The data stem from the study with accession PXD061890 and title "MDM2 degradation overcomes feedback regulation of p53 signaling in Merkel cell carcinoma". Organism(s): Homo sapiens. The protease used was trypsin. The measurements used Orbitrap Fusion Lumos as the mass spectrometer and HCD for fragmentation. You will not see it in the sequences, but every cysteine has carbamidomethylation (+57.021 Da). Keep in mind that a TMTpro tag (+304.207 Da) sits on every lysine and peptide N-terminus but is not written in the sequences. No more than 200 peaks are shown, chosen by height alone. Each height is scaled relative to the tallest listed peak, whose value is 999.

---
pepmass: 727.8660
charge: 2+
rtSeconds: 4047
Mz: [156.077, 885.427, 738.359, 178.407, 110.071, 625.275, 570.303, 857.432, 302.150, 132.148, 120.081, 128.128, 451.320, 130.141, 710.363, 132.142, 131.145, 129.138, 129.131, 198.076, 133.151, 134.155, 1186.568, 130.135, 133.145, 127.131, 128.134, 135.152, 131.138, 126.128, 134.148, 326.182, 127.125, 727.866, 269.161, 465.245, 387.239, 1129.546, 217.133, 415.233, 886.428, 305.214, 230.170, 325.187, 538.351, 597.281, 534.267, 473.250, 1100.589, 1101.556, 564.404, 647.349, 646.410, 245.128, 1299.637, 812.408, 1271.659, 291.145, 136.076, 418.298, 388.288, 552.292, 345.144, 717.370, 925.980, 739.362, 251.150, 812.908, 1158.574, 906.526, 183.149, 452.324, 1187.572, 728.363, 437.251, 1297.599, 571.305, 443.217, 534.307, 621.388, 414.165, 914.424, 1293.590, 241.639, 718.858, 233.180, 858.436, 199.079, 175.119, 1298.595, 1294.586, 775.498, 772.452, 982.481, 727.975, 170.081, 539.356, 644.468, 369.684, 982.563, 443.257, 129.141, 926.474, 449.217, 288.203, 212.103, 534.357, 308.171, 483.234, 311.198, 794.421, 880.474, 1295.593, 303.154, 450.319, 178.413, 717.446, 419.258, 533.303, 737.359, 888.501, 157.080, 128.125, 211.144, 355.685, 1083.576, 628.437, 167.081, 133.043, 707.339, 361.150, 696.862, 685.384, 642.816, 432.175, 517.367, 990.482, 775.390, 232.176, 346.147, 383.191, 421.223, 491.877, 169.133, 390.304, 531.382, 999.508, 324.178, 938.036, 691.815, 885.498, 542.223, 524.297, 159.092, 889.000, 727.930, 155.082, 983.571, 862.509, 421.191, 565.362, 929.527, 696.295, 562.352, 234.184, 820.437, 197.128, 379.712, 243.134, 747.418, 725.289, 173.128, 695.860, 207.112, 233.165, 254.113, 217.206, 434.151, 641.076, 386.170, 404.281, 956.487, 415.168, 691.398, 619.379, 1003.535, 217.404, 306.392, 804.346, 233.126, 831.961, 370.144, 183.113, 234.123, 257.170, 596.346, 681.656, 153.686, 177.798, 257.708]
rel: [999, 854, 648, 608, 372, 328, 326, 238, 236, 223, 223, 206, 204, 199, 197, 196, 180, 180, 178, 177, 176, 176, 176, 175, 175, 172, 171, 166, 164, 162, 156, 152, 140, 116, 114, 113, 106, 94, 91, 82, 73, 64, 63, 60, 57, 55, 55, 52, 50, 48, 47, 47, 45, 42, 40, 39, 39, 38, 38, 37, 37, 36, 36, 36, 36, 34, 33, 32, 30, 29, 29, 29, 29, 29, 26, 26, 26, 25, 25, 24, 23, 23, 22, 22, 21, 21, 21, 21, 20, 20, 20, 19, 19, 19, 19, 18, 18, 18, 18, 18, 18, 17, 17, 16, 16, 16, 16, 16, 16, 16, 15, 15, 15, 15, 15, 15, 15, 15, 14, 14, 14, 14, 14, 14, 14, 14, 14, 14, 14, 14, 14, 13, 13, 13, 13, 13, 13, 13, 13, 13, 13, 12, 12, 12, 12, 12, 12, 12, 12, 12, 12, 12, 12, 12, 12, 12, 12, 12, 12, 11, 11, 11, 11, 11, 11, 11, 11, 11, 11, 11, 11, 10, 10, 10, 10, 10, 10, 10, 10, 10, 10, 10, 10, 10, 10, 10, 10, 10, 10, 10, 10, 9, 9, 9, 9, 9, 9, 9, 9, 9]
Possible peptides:
#1 CCLFPFGLH, probability 99%
Elemental formula: C61[13C]7H100N14[15N]2O15S2; Error: +0.2 ppm; Explained intensity: 72%; Cleavages seen: 8 of 8; Source protein: Leucine--tRNA ligase, cytoplasmic (LARS1, Q9P2J5); Residues: 83-91; Taxon: Homo sapiens; Neutral mass: 1453.717 Da
Peak labels: imm H at 110.071, imm F at 120.081, reporter at 126.128, reporter at 127.125, reporter at 127.131, reporter at 128.125, reporter at 128.128, reporter at 128.134, reporter at 129.131, reporter at 129.138, reporter at 129.141, reporter at 130.135, reporter at 130.141, reporter at 131.138, reporter at 131.145, reporter at 132.142, reporter at 132.148, imm C(cam) at 133.043, reporter at 133.145, reporter at 133.151, reporter at 134.148, reporter at 134.155, reporter at 135.152, y1 at 156.077, y1 iso1 at 157.080, int(FP-CO) at 217.133, int(FP) at 245.128, y2-H2O at 251.150, y2 at 269.161, int(PFG) at 302.150, int(PFG) iso1 at 303.154, whole tag at 305.214, y3-H2O at 308.171, y3 at 326.182, int(PFGL) at 415.233, int(CLF) at 421.191, a1 at 437.251, int(FPFG) at 449.217, b1 at 465.245, y4 at 473.250, y5 at 570.303, y5 iso1 at 571.305, a2 at 597.281, b2 at 625.275, a3 at 710.363, y6 at 717.370, prec-H2O^2 at 718.858, prec^2 at 727.866, prec^2 iso1 at 728.363, b3 at 738.359, b3 iso1 at 739.362, a4 at 857.432, a4 iso1 at 858.436, b4 at 885.427, b4 iso1 at 886.428, b5 at 982.481, y8 at 990.482, a6 at 1101.556, b6 at 1129.546, a7 at 1158.574, b7 at 1186.568, b7 iso1 at 1187.572